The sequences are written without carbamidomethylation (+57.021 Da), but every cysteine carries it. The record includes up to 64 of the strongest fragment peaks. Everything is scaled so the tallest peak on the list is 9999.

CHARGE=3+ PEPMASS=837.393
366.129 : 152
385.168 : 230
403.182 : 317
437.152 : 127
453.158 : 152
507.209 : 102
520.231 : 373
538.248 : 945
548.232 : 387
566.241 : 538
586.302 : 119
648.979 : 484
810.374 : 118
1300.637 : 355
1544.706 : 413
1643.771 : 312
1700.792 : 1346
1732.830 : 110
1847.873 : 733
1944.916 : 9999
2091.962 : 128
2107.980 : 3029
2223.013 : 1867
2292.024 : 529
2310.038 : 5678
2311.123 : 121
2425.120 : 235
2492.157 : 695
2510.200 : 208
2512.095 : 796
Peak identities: {"internal SDY": 366.129, "b4-H2O+": 385.168, "b4+": 403.182, "a5+": 538.248, "b5-H2O+": 548.232, "b5+": 566.241, "y9++": 586.302, "b7+": 810.374, "y10+": 1300.637, "y12+": 1544.706, "y13+": 1643.771, "y14+": 1700.792, "y15+": 1847.873, "y16+": 1944.916, "y17+": 2107.980, "y18+": 2223.013, "y19-H2O+": 2292.024, "y19+": 2310.038}
Interpretation: SLSDYPFGVEDEQECLNVRPR
P(correct): 99%
Chemical formula: C107H164N30O38S | Monoisotopic mass: 2509.1544 Da | Matched intensity: 88% | Neutral mass: 2509.157 Da | Residues the ladder does not order: S1-L2, E10-D11, Q13-R21

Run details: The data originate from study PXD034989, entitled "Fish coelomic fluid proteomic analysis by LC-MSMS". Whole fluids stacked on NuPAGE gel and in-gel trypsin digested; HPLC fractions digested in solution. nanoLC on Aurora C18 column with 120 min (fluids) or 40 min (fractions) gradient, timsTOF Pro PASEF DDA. Protease: trypsin. Spectra from timsTOF Pro.